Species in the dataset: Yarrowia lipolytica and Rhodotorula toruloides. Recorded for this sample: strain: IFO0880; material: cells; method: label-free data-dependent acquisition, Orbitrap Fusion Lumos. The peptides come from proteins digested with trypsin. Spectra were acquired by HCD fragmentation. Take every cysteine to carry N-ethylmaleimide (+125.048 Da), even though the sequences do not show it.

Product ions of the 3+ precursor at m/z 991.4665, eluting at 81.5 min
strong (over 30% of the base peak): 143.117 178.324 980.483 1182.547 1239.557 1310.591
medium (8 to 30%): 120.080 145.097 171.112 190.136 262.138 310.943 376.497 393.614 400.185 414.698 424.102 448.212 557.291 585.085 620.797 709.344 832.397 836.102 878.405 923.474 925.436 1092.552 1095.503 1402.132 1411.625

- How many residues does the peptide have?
  Peptide length = 27 residues.

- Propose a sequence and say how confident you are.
  AVNDIQFHPYGTFATAGSDGTINFWDK (prob. 0.99)

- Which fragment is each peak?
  {"262.14": "y2", "448.21": "y3", "709.34": "y5", "923.47": "y7", "980.48": "y8", "1095.50": "y9", "1182.55": "y10", "1239.56": "y11", "1310.59": "y12", "1411.63": "y13", "171.11": "b2", "400.19": "b4", "925.44": "b8", "143.12": "a2", "120.08": "imm(F)"}

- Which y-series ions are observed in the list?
  y2, y3, y5, y7, y8, y9, y10, y11, y12 and y13.

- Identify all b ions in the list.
  b2, b4 and b8.